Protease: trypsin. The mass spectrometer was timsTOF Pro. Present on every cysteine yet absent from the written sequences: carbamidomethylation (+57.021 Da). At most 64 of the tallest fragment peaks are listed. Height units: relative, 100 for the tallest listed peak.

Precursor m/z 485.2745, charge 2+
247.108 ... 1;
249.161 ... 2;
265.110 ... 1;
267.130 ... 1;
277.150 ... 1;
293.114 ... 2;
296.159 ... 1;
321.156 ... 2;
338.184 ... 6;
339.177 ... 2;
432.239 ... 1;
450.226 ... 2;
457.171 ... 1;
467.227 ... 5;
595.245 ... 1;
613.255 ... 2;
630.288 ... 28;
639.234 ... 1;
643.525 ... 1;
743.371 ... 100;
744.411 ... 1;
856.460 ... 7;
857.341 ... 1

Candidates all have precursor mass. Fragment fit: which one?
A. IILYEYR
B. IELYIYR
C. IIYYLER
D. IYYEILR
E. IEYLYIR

The answer is A. A count of matched b and y ions gives 5 for A, 2 for B, 2 for C, 2 for D and 1 for E.

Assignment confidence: almost certain
Annotated peaks:
| m/z | ion |
|---|---|
| 293.11 | YE internal |
| 321.16 | y(2)-NH3 |
| 338.18 | y(2) |
| 467.23 | y(3) |
| 630.29 | y(4) |
| 743.37 | y(5) |
| 856.46 | y(6) |